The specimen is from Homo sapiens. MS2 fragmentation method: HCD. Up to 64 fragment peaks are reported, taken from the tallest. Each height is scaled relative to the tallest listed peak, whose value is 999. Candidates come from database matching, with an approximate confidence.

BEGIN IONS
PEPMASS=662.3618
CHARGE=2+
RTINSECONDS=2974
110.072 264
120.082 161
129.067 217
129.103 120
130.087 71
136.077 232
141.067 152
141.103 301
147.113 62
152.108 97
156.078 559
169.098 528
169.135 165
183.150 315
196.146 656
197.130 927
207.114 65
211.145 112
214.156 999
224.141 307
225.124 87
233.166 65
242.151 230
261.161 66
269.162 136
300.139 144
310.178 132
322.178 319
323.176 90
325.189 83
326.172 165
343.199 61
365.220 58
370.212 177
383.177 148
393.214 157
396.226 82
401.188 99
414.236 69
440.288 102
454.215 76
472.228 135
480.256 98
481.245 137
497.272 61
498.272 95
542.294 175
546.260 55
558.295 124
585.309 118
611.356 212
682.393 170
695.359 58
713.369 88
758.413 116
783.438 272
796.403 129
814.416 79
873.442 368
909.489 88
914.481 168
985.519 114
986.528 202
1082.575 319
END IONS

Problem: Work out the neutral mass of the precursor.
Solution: That works out to 1322.709 Da: (m/z − 1.00728) × 2.

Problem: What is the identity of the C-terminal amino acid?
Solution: Histidine [H].

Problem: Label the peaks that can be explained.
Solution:
156.078  y1 +H
269.162  y2 +L
370.212  y3 +T
498.272  y4 +Q
611.356  y5 +L
682.393  y6 +A
783.438  y7 +T
914.481  y8 +M
985.519  y9 +A
1082.575  y10 +P
242.151  b2 +QL
713.369  b7
480.256  y4-H2O
481.245  y4-NH3
224.141  b2-H2O
225.124  b2-NH3
322.178  b3-NH3
393.214  b4-NH3
695.359  b7-H2O
214.156  a2
141.103  internal PA-CO
169.098  internal PA
183.150  internal LP-CO
211.145  internal LP
300.139  internal PAM
325.189  internal LQT-H2O
343.199  internal LQT
401.188  internal PAMT
414.236  internal TALQ
472.228  internal PAMTA
585.309  internal PAMTAL
110.072  immonium H

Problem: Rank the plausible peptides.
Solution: QLPAMTALQTLH
Certainty: 0.99
Also possible: nothing close

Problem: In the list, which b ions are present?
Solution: b2 and b7.

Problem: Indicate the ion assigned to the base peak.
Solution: That peak, m/z 214.156, is a2: the first 2 residues (QL), charge 1+, minus CO.